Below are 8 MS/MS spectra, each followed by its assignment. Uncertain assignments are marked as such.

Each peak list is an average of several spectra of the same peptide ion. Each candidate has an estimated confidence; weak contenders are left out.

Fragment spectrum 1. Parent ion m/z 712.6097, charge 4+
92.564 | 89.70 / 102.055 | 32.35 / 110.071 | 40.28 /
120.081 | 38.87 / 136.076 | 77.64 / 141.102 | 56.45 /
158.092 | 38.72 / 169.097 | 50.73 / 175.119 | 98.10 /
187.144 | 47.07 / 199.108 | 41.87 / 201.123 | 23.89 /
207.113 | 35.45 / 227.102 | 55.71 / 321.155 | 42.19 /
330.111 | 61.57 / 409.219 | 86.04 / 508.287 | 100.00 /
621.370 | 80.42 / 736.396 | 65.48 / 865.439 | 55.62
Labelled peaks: 508.287 y4, 175.119 y1, 409.219 y3, 621.370 y5, 136.076 immonium Y, 736.396 y6, 330.111 internal PEC, 141.102 a2, 227.102 internal PE, 865.439 y7, 169.097 b2, 321.155 y2-NH3, 199.108 internal PE-CO, 110.071 immonium H, 120.081 immonium F, 158.092 y1-NH3, 102.055 immonium E, 201.123 internal VT
Call: APECIEFANKHNMALVTIEDLVAYR
Conf.: 90%
Calculated mass: 2846.4095 Da
Taxon: Escherichia coli

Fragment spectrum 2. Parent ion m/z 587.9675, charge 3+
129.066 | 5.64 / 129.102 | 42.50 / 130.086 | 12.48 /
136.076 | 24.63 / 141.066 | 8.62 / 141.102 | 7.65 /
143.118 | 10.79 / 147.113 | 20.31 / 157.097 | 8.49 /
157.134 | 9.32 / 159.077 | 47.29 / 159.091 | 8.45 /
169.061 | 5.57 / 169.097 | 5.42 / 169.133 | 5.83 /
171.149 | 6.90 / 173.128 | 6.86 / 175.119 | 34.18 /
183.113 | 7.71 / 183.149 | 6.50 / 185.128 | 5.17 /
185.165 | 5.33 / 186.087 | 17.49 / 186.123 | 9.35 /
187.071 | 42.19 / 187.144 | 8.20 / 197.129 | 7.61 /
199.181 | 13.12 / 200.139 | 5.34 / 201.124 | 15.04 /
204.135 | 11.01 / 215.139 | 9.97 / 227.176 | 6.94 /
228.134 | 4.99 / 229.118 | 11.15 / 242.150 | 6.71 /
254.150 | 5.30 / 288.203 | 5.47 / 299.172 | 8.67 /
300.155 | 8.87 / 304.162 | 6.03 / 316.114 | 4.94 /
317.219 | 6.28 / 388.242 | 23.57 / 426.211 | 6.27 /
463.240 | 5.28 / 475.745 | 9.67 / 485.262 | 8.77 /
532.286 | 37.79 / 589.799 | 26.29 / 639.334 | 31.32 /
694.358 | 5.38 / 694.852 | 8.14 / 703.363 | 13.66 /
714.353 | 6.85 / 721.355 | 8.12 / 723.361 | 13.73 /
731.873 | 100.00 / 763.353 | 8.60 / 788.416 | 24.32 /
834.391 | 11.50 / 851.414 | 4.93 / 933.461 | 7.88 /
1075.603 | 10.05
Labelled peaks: 731.873 y13^2, 159.077 a2, 187.071 b2, 532.286 y9^2, 175.119 y1, 639.334 y11^2, 589.799 y10^2, 136.076 immonium Y, 788.416 y14^2, 388.242 y3, 186.087 internal GQ, 201.124 internal DI-CO, 723.361 y13-NH3^2, 703.363 y12^2, 834.391 y7-NH3, 229.118 internal DI, 475.745 y8^2, 157.134 internal AL-CO, 300.155 b3, 485.262 y4-H2O, 299.172 internal LGQ, 763.353 y6-NH3, 694.852 y12-NH3^2, 933.461 y8-NH3, 242.150 internal ALG, 426.211 y7^2, 169.061 b2-H2O, 694.358 y12-H2O^2, 200.139 internal QV-CO, 185.128 internal AL, 228.134 internal QV, 851.414 y7
Call: DALGQVDIVANYN[+0.9840]GRR
Conf.: 85%
Not ruled out: DALGQVDIVAN[+0.9840]YNGRR (prob. 10%)
Calculated mass: 1760.8806 Da
Taxon: Escherichia coli

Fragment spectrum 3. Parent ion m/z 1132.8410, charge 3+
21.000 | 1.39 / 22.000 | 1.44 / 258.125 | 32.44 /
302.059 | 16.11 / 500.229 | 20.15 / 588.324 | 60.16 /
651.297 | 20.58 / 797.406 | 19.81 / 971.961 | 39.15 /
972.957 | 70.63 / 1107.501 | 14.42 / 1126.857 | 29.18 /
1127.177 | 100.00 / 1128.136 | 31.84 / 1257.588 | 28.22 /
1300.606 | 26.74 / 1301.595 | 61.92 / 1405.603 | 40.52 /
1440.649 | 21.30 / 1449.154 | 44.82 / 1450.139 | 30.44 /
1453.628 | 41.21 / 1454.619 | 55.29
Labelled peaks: 1127.177 parent-NH3^3, 1301.595 y14, 588.324 y6, 1454.619 b13 iso1, 1449.154 y29^2, 1453.628 b13, 258.125 b2, 1126.857 parent-H2O^3, 1440.649 y29-NH3^2, 651.297 y14^2, 500.229 b4
Call: AWNQPGNNGQDRDPWGSSKPGGNSEGN[+0.9840]GNKGGR
Conf.: 35%
Not ruled out: AWNQPGNN[+0.9840]GQDRDPWGSSKPGGNSEGNGNKGGR (prob. 20%)

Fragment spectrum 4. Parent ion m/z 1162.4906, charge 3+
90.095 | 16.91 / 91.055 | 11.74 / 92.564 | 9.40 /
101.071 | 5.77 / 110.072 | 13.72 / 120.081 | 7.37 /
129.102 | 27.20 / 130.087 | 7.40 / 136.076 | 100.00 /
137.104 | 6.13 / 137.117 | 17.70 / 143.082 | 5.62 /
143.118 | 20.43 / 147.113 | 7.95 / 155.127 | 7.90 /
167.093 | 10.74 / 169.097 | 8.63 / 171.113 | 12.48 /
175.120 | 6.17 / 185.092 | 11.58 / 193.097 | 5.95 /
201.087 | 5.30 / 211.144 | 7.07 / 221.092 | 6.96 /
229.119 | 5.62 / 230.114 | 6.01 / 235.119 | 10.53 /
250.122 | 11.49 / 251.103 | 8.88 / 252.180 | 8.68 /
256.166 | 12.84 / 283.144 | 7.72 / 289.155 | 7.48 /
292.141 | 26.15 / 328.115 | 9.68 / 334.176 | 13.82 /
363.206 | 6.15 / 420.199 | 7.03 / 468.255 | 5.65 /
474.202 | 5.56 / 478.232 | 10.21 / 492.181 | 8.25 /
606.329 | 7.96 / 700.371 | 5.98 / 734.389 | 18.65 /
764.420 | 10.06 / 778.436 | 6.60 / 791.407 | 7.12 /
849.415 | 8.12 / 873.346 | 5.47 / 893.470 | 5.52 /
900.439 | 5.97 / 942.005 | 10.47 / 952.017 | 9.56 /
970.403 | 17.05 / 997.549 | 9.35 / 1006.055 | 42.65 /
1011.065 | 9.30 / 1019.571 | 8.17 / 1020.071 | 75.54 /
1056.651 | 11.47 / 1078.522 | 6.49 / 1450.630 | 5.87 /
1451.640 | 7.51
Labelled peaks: 136.076 immonium Y, 129.102 y1-H2O, 143.118 a2, 734.389 y7, 334.176 b3, 110.072 immonium H, 171.113 b2, 250.122 y2, 478.232 y4, 328.115 internal DPD, 849.415 y8, 606.329 y5, 147.113 y1, 130.087 y1-NH3, 120.081 immonium F, 1078.522 y10, 363.206 y3, 101.071 immonium Q
Call: AVYFPHQASN[+0.9840]YDPDYDYEC[+57.0215]ATQDGAKDLCK
Conf.: 90%
Calculated mass: 3484.4500 Da
Taxon: Escherichia coli

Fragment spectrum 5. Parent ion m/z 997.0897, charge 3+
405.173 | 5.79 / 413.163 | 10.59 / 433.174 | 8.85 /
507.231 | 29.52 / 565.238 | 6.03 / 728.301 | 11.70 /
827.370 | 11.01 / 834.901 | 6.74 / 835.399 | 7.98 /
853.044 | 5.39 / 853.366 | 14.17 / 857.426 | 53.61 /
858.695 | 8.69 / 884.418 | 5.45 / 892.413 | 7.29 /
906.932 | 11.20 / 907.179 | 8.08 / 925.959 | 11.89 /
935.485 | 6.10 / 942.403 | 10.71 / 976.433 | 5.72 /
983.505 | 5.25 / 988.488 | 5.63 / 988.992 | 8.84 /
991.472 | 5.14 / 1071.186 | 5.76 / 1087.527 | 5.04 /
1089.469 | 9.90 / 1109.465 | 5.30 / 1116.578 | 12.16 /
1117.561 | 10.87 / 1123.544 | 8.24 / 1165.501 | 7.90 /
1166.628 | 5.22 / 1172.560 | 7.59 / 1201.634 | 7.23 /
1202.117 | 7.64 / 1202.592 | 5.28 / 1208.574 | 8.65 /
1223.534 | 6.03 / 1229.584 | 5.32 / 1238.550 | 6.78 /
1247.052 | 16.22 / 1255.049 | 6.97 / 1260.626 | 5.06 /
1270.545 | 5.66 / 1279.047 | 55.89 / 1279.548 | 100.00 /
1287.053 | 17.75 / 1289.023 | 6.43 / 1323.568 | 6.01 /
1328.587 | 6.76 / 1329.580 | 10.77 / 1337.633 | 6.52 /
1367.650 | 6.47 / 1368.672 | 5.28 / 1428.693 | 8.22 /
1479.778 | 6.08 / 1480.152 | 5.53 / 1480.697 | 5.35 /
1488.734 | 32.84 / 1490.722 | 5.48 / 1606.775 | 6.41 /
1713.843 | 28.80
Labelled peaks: 1279.548 y21^2 iso1, 1279.047 y21^2, 1247.052 y21-CH4SO^2, 728.301 y5, 827.370 y6, 942.403 y7, 1089.469 y8, 433.174 b4, 1328.587 y22^2, 565.238 y4, 1323.568 y10, 1270.545 y21-NH3^2
Call: DAM[+15.9949]VPMGGLLC[+57.0215]M[+15.9949]KDN[+0.9840]SFFDVYTEC[+57.0215]R
Conf.: 50%
Not ruled out: DAM[+15.9949]VPM[+15.9949]GGLLC[+57.0215]MKDN[+0.9840]SFFDVYTEC[+57.0215]R (prob. 35%)

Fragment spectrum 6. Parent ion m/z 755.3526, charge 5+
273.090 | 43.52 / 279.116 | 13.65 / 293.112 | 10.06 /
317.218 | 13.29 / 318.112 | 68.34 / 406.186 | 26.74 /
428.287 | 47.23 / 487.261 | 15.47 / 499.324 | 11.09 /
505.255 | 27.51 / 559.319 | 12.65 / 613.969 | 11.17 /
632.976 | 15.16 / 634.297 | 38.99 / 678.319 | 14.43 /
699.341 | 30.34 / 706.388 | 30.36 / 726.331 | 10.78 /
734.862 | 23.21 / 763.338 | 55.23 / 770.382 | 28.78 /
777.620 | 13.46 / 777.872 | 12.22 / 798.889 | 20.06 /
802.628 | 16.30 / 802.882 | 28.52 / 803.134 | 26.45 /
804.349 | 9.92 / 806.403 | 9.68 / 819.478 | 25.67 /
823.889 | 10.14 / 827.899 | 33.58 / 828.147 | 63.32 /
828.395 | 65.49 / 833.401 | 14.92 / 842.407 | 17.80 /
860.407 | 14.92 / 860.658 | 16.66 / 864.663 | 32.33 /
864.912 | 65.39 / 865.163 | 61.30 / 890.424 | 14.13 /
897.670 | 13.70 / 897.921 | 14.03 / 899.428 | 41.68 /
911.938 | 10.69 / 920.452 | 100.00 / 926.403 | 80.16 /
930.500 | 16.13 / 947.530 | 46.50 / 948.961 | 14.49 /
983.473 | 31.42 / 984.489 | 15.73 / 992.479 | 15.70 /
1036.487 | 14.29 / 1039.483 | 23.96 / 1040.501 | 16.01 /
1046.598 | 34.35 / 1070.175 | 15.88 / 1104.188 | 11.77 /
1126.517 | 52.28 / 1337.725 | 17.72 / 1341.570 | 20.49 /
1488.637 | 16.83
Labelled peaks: 920.452 y16^2, 318.112 b3, 947.530 y8, 1046.598 y9, 706.388 y6, 819.478 y7, 1337.725 y12, 930.500 y8-NH3, 317.218 y3, 559.319 y5, 613.969 y16^3, 911.938 y16-NH3^2, 806.403 y14^2
Call: DAMFTTSSENREYC[+57.0215]IKPMNC[+57.0215]PGHVQIFNQGLK
Conf.: 90%
Calculated mass: 3771.7266 Da
Taxon: Escherichia coli

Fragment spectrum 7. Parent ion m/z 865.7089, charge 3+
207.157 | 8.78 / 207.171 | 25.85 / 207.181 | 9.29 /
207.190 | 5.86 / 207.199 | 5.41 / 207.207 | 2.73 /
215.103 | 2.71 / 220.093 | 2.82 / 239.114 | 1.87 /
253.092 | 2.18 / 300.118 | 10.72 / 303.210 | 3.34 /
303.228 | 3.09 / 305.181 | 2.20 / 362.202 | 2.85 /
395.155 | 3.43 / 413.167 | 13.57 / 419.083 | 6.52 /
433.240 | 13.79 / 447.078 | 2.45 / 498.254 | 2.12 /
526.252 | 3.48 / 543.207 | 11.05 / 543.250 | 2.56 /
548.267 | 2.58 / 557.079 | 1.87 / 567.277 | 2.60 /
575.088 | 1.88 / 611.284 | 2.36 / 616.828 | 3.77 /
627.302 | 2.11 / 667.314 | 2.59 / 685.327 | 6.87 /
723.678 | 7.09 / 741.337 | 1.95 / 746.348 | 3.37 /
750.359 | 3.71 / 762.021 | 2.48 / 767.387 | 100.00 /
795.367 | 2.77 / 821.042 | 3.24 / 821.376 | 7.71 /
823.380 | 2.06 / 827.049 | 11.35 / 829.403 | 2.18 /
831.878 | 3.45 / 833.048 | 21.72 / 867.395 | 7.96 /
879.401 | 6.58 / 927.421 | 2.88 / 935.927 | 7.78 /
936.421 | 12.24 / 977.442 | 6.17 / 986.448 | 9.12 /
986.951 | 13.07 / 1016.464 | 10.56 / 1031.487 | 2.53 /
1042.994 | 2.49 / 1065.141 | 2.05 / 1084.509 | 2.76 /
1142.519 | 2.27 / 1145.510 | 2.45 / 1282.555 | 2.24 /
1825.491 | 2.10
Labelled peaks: 833.048 parent-H3PO4^3, 433.240 y5, 413.167 b4-H3PO4, 986.951 y19^2 iso1, 936.421 y18^2 iso1, 1016.464 y10, 986.448 y19^2, 867.395 y17^2, 935.927 y18^2, 685.327 y7, 879.401 y9, 977.442 y19-H2O^2, 526.252 b5-H3PO4, 831.878 y16^2, 927.421 y18-NH3^2, 362.202 y4, 1084.509 y21-H3PO4^2, 215.103 b2, 667.314 y7-H2O, 548.267 y6, 1042.994 y20^2, 1145.510 y11, 1282.555 y12, 305.181 y3, 627.302 b6-H3PO4, 741.337 b14-H3PO4^2
Call: [+42.0106]-ATDT[+79.9663]LTHATAHAHEHGHHDAGGTK
Conf.: 95%
Calculated mass: 2594.1048 Da
Taxon: Escherichia coli

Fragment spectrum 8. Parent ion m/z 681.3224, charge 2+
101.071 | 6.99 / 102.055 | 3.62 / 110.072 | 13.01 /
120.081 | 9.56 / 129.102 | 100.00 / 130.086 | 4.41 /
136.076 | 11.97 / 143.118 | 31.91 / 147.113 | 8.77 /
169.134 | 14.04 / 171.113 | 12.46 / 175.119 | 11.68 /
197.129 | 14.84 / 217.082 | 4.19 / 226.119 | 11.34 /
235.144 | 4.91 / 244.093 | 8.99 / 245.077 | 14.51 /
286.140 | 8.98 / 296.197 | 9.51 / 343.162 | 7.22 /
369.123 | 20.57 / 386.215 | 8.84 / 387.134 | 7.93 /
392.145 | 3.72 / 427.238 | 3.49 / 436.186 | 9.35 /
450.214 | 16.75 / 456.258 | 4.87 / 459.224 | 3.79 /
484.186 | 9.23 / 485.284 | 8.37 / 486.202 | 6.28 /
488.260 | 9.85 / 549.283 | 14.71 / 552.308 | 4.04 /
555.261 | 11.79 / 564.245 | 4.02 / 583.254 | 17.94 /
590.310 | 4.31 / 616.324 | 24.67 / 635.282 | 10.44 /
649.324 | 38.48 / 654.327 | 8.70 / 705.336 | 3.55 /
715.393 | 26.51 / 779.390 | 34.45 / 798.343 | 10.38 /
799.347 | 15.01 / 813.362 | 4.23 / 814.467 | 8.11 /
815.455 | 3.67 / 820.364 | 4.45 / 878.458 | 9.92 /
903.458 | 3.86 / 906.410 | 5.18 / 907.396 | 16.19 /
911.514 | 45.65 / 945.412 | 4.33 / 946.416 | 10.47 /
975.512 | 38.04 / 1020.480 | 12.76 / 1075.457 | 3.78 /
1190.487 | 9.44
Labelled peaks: 911.514 y9-CH4SO, 649.324 parent-CH4SO^2, 975.512 y9, 779.390 y7, 715.393 y7-CH4SO, 616.324 y6-CH4SO, 369.123 b3-H2O, 583.254 b5, 450.214 y4, 549.283 y5, 555.261 a5, 175.119 y1, 878.458 y8, 488.260 y9^2, 296.197 internal PVV, 484.186 b4, 386.215 y4-CH4SO, 485.284 y5-CH4SO, 814.467 y8-CH4SO, 387.134 b3, 456.258 y9-CH4SO^2, 813.362 b7, 552.308 y10^2, 427.238 internal PVVM
Call: C[+39.9949]DKPVVMVGAM[+15.9949]R
Conf.: 99%
Calculated mass: 1360.6301 Da
Taxon: Escherichia coli

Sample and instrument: Taxon: Escherichia coli. Peptide fragmentation: HCD.